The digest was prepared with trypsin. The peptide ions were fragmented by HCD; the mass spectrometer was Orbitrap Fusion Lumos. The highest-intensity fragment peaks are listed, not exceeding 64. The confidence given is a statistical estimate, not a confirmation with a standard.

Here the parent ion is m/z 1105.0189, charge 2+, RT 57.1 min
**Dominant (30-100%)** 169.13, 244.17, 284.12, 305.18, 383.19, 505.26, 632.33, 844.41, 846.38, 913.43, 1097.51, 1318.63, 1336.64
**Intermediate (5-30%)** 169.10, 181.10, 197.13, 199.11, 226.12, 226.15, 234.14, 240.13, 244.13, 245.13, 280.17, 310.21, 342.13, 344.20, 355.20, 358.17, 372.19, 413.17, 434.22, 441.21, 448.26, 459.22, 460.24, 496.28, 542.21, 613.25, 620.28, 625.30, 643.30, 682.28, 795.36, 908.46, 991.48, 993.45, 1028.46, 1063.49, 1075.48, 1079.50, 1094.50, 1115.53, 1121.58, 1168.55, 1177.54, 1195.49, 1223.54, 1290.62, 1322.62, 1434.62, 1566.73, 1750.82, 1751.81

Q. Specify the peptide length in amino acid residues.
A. The peptide is 20 residues long.

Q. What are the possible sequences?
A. DKNTPSPFVETFPEDAEASK (very high)

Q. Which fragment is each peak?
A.
- 846.38: y8
- 505.26: y5
- 305.18: y3
- 383.19: int TPSP
- 1751.81: y16 13C
- 993.45: y9
- 1566.73: y14
- 1223.54: y11
- 342.13: int PED
- 358.17: b3
- 226.12: b2-H2O
- 1750.82: y16
- 441.21: b4-H2O
- 1094.50: y10
- 459.22: b4
- 620.28: y6
- 542.21: int PEDAE
- 234.14: y2
- 434.22: y4
- 344.20: int KNT
- 643.30: b6
- 1322.62: y12
- 244.13: b2
- 1115.53: b10
- 413.17: int PEDA
- 613.25: int PEDAEA
- 625.30: b6-H2O

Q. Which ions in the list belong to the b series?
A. b2, b3, b4, b6 and b10.

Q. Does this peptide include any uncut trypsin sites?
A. Number missed: 1, directly after K2.

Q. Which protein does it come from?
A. Glutamate--cysteine ligase catalytic subunit (Gclc, P97494), residues 210 to 229.

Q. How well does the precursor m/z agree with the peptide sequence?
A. The theoretical m/z is 1105.0184, which gives an error of +0.4 ppm.